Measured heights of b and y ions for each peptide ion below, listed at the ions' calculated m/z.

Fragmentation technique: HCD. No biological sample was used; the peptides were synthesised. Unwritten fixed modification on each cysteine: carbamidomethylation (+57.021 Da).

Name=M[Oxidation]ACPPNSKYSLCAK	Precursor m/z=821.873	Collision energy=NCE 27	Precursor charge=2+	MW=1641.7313
147.113 ... 6 = y1
218.150 ... 11 = y2
219.080 ... 20 = b2
378.181 ... 10 = y3
379.110 ... 58 = b3
578.297 ... 5 = y5
632.821 ... 79 = y11(2+)
712.837 ... 47 = y12(2+)
741.360 ... 6 = y6
748.355 ... 7 = y13(2+)
1070.530 ... 6 = y9
1167.583 ... 17 = y10
1264.635 ... 100 = y11
1424.666 ... 7 = y12

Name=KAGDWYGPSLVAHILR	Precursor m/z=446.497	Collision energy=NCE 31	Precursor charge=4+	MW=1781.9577
175.119 ... 17 = y1
200.139 ... 4 = b2
269.677 ... 7 = y4(2+)
288.203 ... 16 = y2
305.195 ... 8 = y5(2+)
335.878 ... 22 = y9(3+)
354.729 ... 15 = y6(2+)
372.188 ... 19 = b4
401.287 ... 21 = y3
411.271 ... 8 = y7(2+)
454.787 ... 32 = y8(2+)
499.261 ... 7 = b14(3+)
503.314 ... 35 = y9(2+)
531.825 ... 33 = y10(2+)
538.346 ... 34 = y4
558.267 ... 58 = b5
609.383 ... 100 = y5
708.452 ... 77 = y6
821.536 ... 25 = y7
908.568 ... 44 = y8

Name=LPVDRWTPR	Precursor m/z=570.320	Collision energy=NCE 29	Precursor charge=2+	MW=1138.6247
175.119 ... 16 = y1
211.144 ... 5 = b2
272.172 ... 11 = y2
358.204 ... 100 = y5(2+)
425.239 ... 5 = b4
513.778 ... 28 = y8(2+)
559.299 ... 12 = y4
581.341 ... 4 = b5
868.468 ... 17 = b7

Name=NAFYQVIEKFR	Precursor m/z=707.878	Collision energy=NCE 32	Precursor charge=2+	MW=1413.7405
175.119 ... 11 = y1
186.087 ... 46 = b2
322.187 ... 12 = y2
333.156 ... 85 = b3
396.242 ... 1 = y6(2+)
450.282 ... 22 = y3
460.272 ... 6 = y7(2+)
496.219 ... 9 = b4
541.803 ... 22 = y8(2+)
579.325 ... 27 = y4
615.338 ... 36 = y9(2+)
620.822 ... 2 = b10(2+)
624.278 ... 5 = b5
650.856 ... 11 = y10(2+)
692.409 ... 62 = y5
723.346 ... 6 = b6
791.477 ... 71 = y6
836.430 ... 1 = b7
919.536 ... 82 = y7
1082.599 ... 100 = y8
1093.568 ... 2 = b9
1229.668 ... 37 = y9
1240.636 ... 1 = b10
1300.705 ... 1 = y10

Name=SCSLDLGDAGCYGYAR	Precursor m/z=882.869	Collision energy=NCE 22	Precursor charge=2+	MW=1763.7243
175.119 ... 7 = y1
246.156 ... 12 = y2
248.070 ... 23 = b2
335.102 ... 15 = b3
409.219 ... 6 = y3
448.186 ... 7 = b4
466.241 ... 16 = y4
563.213 ... 31 = b5
601.767 ... 1 = y11(2+)
629.304 ... 12 = y5
659.280 ... 4 = y12(2+)
676.297 ... 23 = b6
715.822 ... 3 = y13(2+)
733.319 ... 8 = b7
759.338 ... 12 = y14(2+)
789.335 ... 9 = y6
839.353 ... 3 = y15(2+)
846.356 ... 41 = y7
848.345 ... 13 = b8
917.393 ... 32 = y8
919.383 ... 13 = b9
976.404 ... 3 = b10
1032.420 ... 23 = y9
1089.442 ... 100 = y10
1136.435 ... 4 = b11
1202.526 ... 33 = y11
1299.498 ... 5 = b12
1317.553 ... 37 = y12
1356.520 ... 2 = b13
1430.637 ... 9 = y13
1517.669 ... 16 = y14
1519.583 ... 3 = b14
1590.620 ... 2 = b15

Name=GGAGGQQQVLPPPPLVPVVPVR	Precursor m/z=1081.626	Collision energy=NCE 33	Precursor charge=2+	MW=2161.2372
175.119 ... 3 = y1
186.087 ... 1 = b3
243.109 ... 2 = b4
371.240 ... 7 = y3
428.189 ... 4 = b6
470.309 ... 2 = y4
556.247 ... 4 = b7
585.374 ... 2 = y11(2+)
633.900 ... 5 = y12(2+)
666.430 ... 24 = y6
684.306 ... 4 = b8
765.498 ... 2 = y7
783.374 ... 7 = b9
896.458 ... 6 = b10
975.635 ... 2 = y9
993.511 ... 6 = b11
1072.688 ... 6 = y10
1169.740 ... 32 = y11
1266.793 ... 100 = y12
1379.877 ... 18 = y13
1478.946 ... 4 = y14
1607.004 ... 2 = y15

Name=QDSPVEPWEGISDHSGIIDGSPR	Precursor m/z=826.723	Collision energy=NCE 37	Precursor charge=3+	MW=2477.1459
175.119 ... 38 = y1
244.093 ... 39 = b2
272.172 ... 27 = y2
331.125 ... 20 = b3
416.225 ... 100 = y4
527.246 ... 11 = b5
531.252 ... 18 = y5
644.336 ... 18 = y6
705.852 ... 18 = y14(2+)
770.374 ... 15 = y15(2+)
814.442 ... 31 = y8
863.413 ... 17 = y16(2+)
901.474 ... 53 = y9
911.940 ... 33 = y17(2+)
1038.533 ... 52 = y10
1153.560 ... 15 = y11
1240.592 ... 45 = y12
1410.697 ... 25 = y14

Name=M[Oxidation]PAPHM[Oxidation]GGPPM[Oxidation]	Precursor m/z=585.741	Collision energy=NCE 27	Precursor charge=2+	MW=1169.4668
166.053 ... 5 = y1
245.095 ... 54 = b2
263.106 ... 85 = y2
316.133 ... 43 = b3
360.159 ... 100 = y3
406.165 ... 47 = b8(2+)
417.180 ... 9 = y4
428.178 ... 6 = y8(2+)
454.691 ... 74 = b9(2+)
463.697 ... 19 = y9(2+)
474.202 ... 10 = y5
503.218 ... 27 = b10(2+)
512.223 ... 23 = y10(2+)
550.244 ... 12 = b5
621.237 ... 11 = y6
697.280 ... 9 = b6
754.301 ... 7 = b7
758.296 ... 8 = y7
811.323 ... 73 = b8
855.349 ... 97 = y8
908.375 ... 24 = b9
926.386 ... 24 = y9
1023.439 ... 16 = y10

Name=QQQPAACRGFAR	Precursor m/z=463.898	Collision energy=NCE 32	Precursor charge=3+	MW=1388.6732
175.119 ... 24 = y1
246.156 ... 2 = y2
257.124 ... 6 = b2
383.693 ... 5 = y6(2+)
419.211 ... 9 = y7(2+)
450.246 ... 4 = y4
454.730 ... 13 = y8(2+)
503.256 ... 100 = y9(2+)
567.285 ... 28 = y10(2+)
631.315 ... 7 = y11(2+)

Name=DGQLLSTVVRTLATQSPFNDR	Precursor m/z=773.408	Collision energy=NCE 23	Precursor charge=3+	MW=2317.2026
173.056 ... 4 = b2
175.119 ... 4 = y1
290.146 ... 1 = y2
301.114 ... 38 = b3
324.659 ... 3 = y5(2+)
368.175 ... 1 = y6(2+)
404.189 ... 1 = y3
414.198 ... 30 = b4
482.728 ... 4 = y8(2+)
518.246 ... 2 = y9(2+)
527.282 ... 24 = b5
535.304 ... 5 = b10(2+)
551.257 ... 1 = y4
585.828 ... 14 = b11(2+)
614.314 ... 6 = b6
642.370 ... 8 = b12(2+)
648.310 ... 30 = y5
677.888 ... 12 = b13(2+)
703.363 ... 9 = y12(2+)
715.362 ... 1 = b7
728.412 ... 6 = b14(2+)
735.342 ... 34 = y6
752.897 ... 19 = y13(2+)
792.441 ... 3 = b15(2+)
802.431 ... 12 = y14(2+)
814.430 ... 3 = b8
835.957 ... 10 = b16(2+)
852.955 ... 24 = y15(2+)
863.401 ... 11 = y7
896.471 ... 100 = y16(2+)
913.499 ... 3 = b9
953.013 ... 61 = y17(2+)
964.448 ... 18 = y8
1009.555 ... 30 = y18(2+)
1035.485 ... 25 = y9
1069.600 ... 2 = b10
1148.569 ... 1 = y10
1170.648 ... 4 = b11
1249.617 ... 1 = y11
1283.732 ... 5 = b12
1354.769 ... 5 = b13
1455.817 ... 1 = b14

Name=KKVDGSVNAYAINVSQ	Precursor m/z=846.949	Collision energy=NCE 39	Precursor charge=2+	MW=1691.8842
147.076 ... 63 = y1
234.108 ... 100 = y2
257.197 ... 14 = b2
356.266 ... 9 = b3
414.732 ... 5 = b8(2+)
450.251 ... 15 = b9(2+)
471.293 ... 13 = b4
531.783 ... 9 = b10(2+)
567.301 ... 14 = b11(2+)
615.346 ... 10 = b6
714.414 ... 11 = b7
828.457 ... 14 = b8
899.495 ... 37 = b9
1062.558 ... 14 = b10
1133.595 ... 33 = b11

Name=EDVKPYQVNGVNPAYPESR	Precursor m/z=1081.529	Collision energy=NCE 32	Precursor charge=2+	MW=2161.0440
175.119 ... 10 = y1
245.077 ... 49 = b2
262.151 ... 21 = y2
344.145 ... 17 = b3
391.194 ... 5 = y3
488.246 ... 92 = y4
602.291 ... 5 = y11(2+)
651.310 ... 16 = y5
819.400 ... 43 = y7
909.960 ... 16 = y16(2+)
933.442 ... 27 = y8
959.483 ... 27 = b8
959.495 ... 27 = y17(2+)
1032.511 ... 7 = y9
1073.526 ... 14 = b9
1089.532 ... 21 = y10
1203.575 ... 38 = y11
1302.644 ... 27 = y12
1343.659 ... 6 = b12
1430.702 ... 13 = y13
1593.766 ... 10 = y14
1674.812 ... 10 = b15
1690.818 ... 100 = y15

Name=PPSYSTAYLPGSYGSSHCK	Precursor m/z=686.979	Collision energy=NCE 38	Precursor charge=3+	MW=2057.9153
147.113 ... 9 = y1
195.113 ... 3 = b2
282.145 ... 26 = b3
307.143 ... 49 = y2
444.202 ... 39 = y3
445.208 ... 37 = b4
531.234 ... 37 = y4
532.240 ... 30 = b5
540.232 ... 36 = y10(2+)
618.266 ... 23 = y5
633.288 ... 20 = b6
675.288 ... 56 = y6
704.325 ... 100 = b7
838.351 ... 31 = y7
867.388 ... 75 = b8
925.383 ... 31 = y8
980.472 ... 32 = b9
982.405 ... 66 = y9
1079.458 ... 90 = y10

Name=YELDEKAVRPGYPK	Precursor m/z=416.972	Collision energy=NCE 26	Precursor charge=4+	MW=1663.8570
147.113 ... 12 = y1
244.166 ... 24 = y2
281.155 ... 2 = y5(2+)
293.113 ... 38 = b2
339.206 ... 5 = y9(3+)
359.206 ... 3 = y6(2+)
382.221 ... 30 = y10(3+)
406.197 ... 6 = b3
408.740 ... 11 = y7(2+)
420.219 ... 2 = b11(3+)
420.563 ... 15 = y11(3+)
444.259 ... 44 = y8(2+)
458.258 ... 100 = y12(3+)
474.574 ... 2 = b12(3+)
501.272 ... 58 = y13(3+)
508.306 ... 20 = y9(2+)
521.224 ... 11 = b4
561.303 ... 6 = y5
572.827 ... 19 = y10(2+)
629.825 ... 7 = b11(2+)
630.341 ... 43 = y11(2+)
686.883 ... 3 = y12(2+)
711.357 ... 3 = b12(2+)
717.404 ... 2 = y6
887.510 ... 2 = y8